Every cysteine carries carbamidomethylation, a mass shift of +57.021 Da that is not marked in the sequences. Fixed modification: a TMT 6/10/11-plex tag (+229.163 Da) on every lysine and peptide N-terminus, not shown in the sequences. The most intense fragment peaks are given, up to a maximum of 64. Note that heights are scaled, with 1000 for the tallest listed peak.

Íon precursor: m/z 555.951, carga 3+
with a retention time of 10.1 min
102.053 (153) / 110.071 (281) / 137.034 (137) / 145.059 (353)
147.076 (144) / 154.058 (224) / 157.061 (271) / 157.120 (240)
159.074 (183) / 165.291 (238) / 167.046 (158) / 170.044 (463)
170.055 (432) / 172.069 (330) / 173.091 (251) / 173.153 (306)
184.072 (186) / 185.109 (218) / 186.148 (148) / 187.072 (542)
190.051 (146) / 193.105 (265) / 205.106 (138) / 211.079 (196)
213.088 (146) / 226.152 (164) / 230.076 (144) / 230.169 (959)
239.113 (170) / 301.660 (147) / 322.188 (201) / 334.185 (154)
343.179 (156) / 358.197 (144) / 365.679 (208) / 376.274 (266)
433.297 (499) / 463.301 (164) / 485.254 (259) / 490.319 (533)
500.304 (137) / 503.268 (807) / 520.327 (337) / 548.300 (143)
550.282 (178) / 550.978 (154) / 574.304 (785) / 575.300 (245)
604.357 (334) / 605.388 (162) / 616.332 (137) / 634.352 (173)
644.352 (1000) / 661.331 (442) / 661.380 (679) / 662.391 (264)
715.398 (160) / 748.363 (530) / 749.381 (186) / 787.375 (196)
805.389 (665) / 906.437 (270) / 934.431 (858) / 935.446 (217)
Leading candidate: ADSASSGEAGNGGK
Chance of being right: 99%
Other candidates: -
Mods: only the fixed ones
Monoisotopic mass: 1664.8371 Da
Matched intensity: 52%
Precursor neutral mass: 1664.831 Da
Residues whose order the peaks leave open: A1-S3
Fragment matches:
102.053 (153) unassigned / 110.071 (281) unassigned / 137.034 (137) unassigned / 145.059 (353) unassigned
147.076 (144) unassigned / 154.058 (224) unassigned / 157.061 (271) unassigned / 157.120 (240) unassigned
159.074 (183) unassigned / 165.291 (238) unassigned / 167.046 (158) unassigned / 170.044 (463) unassigned
170.055 (432) unassigned / 172.069 (330) unassigned / 173.091 (251) unassigned / 173.153 (306) unassigned
184.072 (186) unassigned / 185.109 (218) unassigned / 186.148 (148) unassigned / 187.072 (542) internal GE
190.051 (146) unassigned / 193.105 (265) unassigned / 205.106 (138) unassigned / 211.079 (196) unassigned
213.088 (146) unassigned / 226.152 (164) unassigned / 230.076 (144) unassigned / 230.169 (959) intact tag
239.113 (170) unassigned / 301.660 (147) unassigned / 322.188 (201) unassigned / 334.185 (154) unassigned
343.179 (156) unassigned / 358.197 (144) y6-NH3^2 / 365.679 (208) unassigned / 376.274 (266) y1
433.297 (499) y2 / 463.301 (164) unassigned / 485.254 (259) b3-H2O / 490.319 (533) y3
500.304 (137) unassigned / 503.268 (807) b3 / 520.327 (337) unassigned / 548.300 (143) unassigned
550.282 (178) precursor-NH3^3 / 550.978 (154) unassigned / 574.304 (785) b4 / 575.300 (245) unassigned
604.357 (334) y4 / 605.388 (162) unassigned / 616.332 (137) unassigned / 634.352 (173) unassigned
644.352 (1000) y5-NH3 / 661.331 (442) b5 / 661.380 (679) y5 / 662.391 (264) unassigned
715.398 (160) y6-NH3 / 748.363 (530) b6 / 749.381 (186) unassigned / 787.375 (196) b7-H2O
805.389 (665) b7 / 906.437 (270) a8 / 934.431 (858) b8 / 935.446 (217) unassigned

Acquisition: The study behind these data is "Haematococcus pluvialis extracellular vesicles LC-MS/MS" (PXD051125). Sample conditions: organism: Haematococcus pluvialis; material: extracellular vesicles from culture medium; treatment: high light (350 µmol/m2/s) and sodium acetate (45 mM) stress; extract: exosome protein extraction kit, tryptic peptides; method: TMT labelling, HPLC fractionation, LC-MS/MS. Enzymatic digestion was performed using trypsin.